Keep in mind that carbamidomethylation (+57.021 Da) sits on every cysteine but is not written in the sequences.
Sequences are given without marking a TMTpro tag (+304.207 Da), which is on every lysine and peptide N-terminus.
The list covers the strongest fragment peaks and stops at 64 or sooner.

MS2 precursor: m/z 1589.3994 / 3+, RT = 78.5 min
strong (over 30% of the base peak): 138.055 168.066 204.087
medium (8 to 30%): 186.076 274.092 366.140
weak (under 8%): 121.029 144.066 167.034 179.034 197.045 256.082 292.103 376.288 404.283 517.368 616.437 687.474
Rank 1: no peptide assigned
Observed mass: 4765.176 Da

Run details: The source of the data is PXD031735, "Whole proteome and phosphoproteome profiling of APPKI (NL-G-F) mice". Organism(s): Mus musculus. The sample: material: brain. The enzyme used for digestion was trypsin. Acquired on Q Exactive HF with HCD.